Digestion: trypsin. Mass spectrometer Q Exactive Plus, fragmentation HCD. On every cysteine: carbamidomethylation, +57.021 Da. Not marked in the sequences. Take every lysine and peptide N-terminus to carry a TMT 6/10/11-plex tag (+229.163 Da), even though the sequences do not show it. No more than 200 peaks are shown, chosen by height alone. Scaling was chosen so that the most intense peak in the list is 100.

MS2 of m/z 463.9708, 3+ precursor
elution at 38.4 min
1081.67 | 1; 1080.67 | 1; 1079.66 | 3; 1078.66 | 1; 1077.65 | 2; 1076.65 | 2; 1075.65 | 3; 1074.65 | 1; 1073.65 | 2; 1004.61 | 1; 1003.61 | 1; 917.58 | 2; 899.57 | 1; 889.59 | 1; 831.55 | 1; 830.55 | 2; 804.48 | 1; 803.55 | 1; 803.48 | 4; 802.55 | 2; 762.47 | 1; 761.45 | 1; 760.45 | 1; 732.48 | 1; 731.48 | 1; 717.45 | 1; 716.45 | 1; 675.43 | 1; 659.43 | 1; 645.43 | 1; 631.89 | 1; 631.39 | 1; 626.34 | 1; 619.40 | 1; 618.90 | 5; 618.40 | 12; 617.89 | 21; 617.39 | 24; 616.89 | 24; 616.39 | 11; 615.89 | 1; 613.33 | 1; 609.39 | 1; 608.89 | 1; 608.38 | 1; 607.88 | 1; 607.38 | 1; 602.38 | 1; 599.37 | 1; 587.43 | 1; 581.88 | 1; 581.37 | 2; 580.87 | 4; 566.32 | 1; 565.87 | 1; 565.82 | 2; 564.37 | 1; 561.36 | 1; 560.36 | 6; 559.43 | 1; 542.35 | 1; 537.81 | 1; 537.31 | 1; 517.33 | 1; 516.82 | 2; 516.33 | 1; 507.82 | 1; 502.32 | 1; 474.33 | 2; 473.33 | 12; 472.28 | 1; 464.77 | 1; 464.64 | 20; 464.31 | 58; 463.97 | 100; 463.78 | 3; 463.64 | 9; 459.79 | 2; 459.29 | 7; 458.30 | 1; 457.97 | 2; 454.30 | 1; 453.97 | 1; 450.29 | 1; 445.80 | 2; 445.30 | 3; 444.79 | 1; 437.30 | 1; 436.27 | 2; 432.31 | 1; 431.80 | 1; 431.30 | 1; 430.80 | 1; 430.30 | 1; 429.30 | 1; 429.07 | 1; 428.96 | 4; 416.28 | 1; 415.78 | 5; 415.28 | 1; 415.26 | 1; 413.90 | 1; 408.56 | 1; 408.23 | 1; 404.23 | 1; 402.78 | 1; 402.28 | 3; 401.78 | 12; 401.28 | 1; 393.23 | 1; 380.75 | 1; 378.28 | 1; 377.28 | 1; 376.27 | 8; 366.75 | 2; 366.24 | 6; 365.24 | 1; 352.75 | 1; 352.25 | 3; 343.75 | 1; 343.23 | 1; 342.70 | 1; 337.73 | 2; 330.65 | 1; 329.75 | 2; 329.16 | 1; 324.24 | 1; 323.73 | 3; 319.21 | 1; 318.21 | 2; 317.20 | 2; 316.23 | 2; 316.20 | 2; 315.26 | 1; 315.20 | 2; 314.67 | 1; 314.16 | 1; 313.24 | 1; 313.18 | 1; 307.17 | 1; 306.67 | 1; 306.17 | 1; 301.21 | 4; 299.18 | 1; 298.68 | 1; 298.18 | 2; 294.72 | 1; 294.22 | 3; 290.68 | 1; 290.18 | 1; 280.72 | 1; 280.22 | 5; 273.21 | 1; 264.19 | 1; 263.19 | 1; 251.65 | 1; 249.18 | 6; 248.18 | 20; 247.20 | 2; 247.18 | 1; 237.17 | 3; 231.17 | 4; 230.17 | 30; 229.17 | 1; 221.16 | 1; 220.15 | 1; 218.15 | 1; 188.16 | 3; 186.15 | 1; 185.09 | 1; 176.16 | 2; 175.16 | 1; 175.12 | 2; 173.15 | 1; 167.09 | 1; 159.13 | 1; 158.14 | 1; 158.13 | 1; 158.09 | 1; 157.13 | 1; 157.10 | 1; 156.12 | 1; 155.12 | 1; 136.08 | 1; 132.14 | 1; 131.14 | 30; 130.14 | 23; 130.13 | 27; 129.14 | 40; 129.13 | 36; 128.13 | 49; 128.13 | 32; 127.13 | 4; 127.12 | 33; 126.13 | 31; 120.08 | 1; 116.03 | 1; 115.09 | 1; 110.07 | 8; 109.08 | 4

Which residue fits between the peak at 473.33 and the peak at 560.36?
The spacing of 87.03 matches serine (S), whose residue mass is 87.03.

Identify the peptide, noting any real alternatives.
KSGVSPK
How sure: 0.99

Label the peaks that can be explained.
463.97 [precursor^3], 464.31 [precursor^3+i], 128.13 [reporter ion], 129.14 [reporter ion], 129.13 [reporter ion], 127.12 [reporter ion], 128.13 [reporter ion], 126.13 [reporter ion], 230.17 [intact tag], 131.14 [reporter ion], 130.13 [reporter ion], 130.14 [reporter ion], 464.64 [precursor^3+2i], 473.33 [y2], 376.27 [y1], 459.29 [b5^2], 366.24 [b3^2], 560.36 [y3], 415.78 [b4^2], 803.48 [y6], 127.13 [reporter ion], 231.17 [intact tag+i], 294.22 [b1^2], 237.17 [y2^2], 474.33 [y2+i], 802.55 [a4], 917.58 [b5], 830.55 [b4], 457.97 [precursor-18^3], 337.73 [b2^2], 459.79 [b5^2+i], 366.75 [b3^2+i], 716.45 [y5], 731.48 [b3], 416.28 [b4^2+i], 587.43 [b1], 804.48 [y6+i], 561.36 [y3+i], 132.14 [reporter ion+i], 889.59 [a5], 831.55 [b4+i], 377.28 [y1+i], 659.43 [y4], 458.30 [precursor-18^3+i], 294.72 [b1^2+i], 803.55 [a4+i], 559.43 [a1], 507.82 [b6^2], 542.35 [y3-18], 450.29 [b5-18^2], 899.57 [b5-18], 732.48 [b3+i], 717.45 [y5+i]

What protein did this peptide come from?
Protein polybromo-1 (Pbrm1, Q8BSQ9), residues 644 to 650.